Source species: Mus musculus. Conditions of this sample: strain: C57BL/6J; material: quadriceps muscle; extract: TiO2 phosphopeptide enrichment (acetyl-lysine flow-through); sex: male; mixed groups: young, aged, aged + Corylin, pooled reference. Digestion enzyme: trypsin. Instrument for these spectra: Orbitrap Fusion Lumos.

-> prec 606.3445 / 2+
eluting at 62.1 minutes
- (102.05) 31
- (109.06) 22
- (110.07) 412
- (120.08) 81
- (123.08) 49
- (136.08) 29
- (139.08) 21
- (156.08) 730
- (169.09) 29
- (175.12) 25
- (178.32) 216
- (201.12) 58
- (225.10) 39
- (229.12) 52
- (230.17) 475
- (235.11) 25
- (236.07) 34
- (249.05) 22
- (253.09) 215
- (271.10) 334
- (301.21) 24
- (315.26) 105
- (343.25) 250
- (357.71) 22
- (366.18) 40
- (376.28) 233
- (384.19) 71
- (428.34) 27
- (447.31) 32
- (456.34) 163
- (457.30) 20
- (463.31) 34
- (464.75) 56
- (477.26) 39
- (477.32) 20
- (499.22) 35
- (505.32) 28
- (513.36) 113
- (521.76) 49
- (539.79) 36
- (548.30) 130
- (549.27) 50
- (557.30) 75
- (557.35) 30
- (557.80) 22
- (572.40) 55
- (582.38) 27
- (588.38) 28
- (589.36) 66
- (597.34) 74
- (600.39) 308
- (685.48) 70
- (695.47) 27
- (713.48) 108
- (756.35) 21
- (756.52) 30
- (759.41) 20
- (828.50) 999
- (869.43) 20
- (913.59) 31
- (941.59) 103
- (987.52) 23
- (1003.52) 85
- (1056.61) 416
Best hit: [TMT6plex]-LLGSIDIDH (50%) or [TMT6plex]-LLGSLDIDH (50%)
The I/L forms fit the peaks equally well.
Measured neutral mass: 1210.674 Da
Fragment matches for the leading candidate: 110.07 [H immonium] | 156.08 [y1] | 201.12 [SI internal] | 229.12 [ID internal] | 230.17 [cleaved tag] | 253.09 [y2-H2O] | 271.10 [y2] | 315.26 [a1] | 343.25 [b1] | 366.18 [y3-H2O] | 384.19 [y3] | 428.34 [a2] | 456.34 [b2] | 499.22 [y4] | 513.36 [b3] | 572.40 [a4] | 582.38 [b4-H2O] | 597.34 [precursor-H2O^2+] | 600.39 [b4] | 685.48 [a5] | 695.47 [b5-H2O] | 713.48 [b5] | 756.35 [y7] | 828.50 [b6] | 869.43 [y8] | 913.59 [a7] | 941.59 [b7] | 1056.61 [b8]